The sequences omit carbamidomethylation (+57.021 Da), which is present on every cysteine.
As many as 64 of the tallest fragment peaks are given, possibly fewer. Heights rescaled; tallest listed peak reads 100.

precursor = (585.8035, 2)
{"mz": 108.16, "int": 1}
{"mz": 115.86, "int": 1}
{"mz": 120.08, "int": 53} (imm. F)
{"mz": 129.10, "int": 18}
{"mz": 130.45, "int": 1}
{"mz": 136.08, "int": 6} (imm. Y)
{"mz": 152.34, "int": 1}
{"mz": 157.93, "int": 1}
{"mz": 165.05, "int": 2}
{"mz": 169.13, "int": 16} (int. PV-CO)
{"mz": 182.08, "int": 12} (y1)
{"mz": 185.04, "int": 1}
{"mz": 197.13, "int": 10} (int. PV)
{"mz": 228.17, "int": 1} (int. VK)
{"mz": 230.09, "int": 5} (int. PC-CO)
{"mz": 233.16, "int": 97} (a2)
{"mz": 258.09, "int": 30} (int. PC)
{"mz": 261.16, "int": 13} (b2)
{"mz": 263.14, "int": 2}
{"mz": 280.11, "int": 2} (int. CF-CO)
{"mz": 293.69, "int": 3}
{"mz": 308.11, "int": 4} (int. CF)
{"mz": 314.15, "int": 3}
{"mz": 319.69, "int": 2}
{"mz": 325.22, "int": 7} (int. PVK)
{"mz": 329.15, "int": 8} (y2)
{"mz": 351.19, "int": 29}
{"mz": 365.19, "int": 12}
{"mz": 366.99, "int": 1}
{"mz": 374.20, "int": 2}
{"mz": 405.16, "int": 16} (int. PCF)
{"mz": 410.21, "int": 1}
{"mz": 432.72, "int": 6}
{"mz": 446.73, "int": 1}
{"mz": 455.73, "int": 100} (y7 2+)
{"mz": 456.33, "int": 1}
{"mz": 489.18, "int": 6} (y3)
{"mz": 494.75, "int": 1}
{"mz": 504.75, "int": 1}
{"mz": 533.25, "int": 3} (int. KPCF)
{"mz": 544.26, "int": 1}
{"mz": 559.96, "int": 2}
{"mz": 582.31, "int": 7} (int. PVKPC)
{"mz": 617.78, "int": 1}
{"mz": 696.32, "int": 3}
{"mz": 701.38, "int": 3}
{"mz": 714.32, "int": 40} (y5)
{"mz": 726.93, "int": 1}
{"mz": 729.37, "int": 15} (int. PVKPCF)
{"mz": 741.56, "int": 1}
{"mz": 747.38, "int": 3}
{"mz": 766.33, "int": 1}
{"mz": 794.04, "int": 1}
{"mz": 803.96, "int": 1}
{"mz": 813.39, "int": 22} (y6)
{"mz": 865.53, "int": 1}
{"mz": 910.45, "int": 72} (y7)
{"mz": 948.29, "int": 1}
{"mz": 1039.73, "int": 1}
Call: FIPVKPCFY (0.98)
Elemental formula: C59H83N11O12S
Calculated monoisotopic mass: 1169.5943 Da
Precursor error: -1.6 ppm
From protein: Secretory carrier-associated membrane protein 4 (SCAMP4, Q969E2)
Position in protein: 14-22
Neutral mass: 1169.592 Da

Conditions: The biological material was derived from Homo sapiens. The experiment used HCD for fragmentation.